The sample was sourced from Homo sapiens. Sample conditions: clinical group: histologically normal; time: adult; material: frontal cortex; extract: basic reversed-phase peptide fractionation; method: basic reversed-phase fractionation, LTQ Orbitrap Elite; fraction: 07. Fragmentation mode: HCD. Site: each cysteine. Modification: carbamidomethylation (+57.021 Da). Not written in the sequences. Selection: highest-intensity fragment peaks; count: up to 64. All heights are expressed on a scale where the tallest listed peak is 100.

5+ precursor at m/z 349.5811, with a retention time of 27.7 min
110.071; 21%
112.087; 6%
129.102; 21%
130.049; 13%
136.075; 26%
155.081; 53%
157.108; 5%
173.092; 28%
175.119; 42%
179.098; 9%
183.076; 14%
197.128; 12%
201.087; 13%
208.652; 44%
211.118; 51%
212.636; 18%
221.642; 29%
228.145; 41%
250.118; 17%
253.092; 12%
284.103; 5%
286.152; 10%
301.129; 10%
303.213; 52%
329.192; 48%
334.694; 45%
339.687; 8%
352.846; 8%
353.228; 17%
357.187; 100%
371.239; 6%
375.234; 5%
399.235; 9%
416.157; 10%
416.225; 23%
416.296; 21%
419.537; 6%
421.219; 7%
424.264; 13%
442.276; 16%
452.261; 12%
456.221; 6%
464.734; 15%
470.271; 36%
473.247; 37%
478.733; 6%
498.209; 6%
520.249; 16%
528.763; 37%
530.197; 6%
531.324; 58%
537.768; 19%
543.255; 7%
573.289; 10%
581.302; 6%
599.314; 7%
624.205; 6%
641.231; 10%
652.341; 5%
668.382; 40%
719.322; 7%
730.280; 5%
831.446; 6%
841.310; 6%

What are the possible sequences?
ARELEAENYHDIKR - firm

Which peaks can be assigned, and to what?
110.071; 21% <immonium H>
112.087; 6% <immonium R-NH3>
129.102; 21% <?>
130.049; 13% <?>
136.075; 26% <immonium Y>
155.081; 53% <?>
157.108; 5% <y1-H2O>
173.092; 28% <EA-CO internal>
175.119; 42% <y1>
179.098; 9% <b3 2+>
183.076; 14% <EA-H2O internal>
197.128; 12% <?>
201.087; 13% <EA internal>
208.652; 44% <y3 2+>
211.118; 51% <b2-NH3>
212.636; 18% <?>
221.642; 29% <?>
228.145; 41% <b2>
250.118; 17% <?>
253.092; 12% <HD internal>
284.103; 5% <?>
286.152; 10% <RE internal>
301.129; 10% <YH internal>
303.213; 52% <y2>
329.192; 48% <a3>
334.694; 45% <y5 2+>
339.687; 8% <?>
352.846; 8% <?>
353.228; 17% <?>
357.187; 100% <b3>
371.239; 6% <?>
375.234; 5% <?>
399.235; 9% <REL internal>
416.157; 10% <YHD internal>
416.225; 23% <y6 2+>
416.296; 21% <y3>
419.537; 6% <?>
421.219; 7% <?>
424.264; 13% <?>
442.276; 16% <a4>
452.261; 12% <b4-H2O>
456.221; 6% <?>
464.734; 15% <y7-NH3 2+>
470.271; 36% <b4>
473.247; 37% <y7 2+>
478.733; 6% <?>
498.209; 6% <?>
520.249; 16% <?>
528.763; 37% <y8-H2O 2+>
530.197; 6% <NYHD internal>
531.324; 58% <y4>
537.768; 19% <y8 2+>
543.255; 7% <?>
573.289; 10% <y9 2+>
581.302; 6% <b5-H2O>
599.314; 7% <b5>
624.205; 6% <?>
641.231; 10% <?>
652.341; 5% <b6-H2O>
668.382; 40% <y5>
719.322; 7% <?>
730.280; 5% <?>
831.446; 6% <y6>
841.310; 6% <?>

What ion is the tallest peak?
The identity of the m/z 357.187 peak is b3: the first 3 residues (ARE), charge 1+.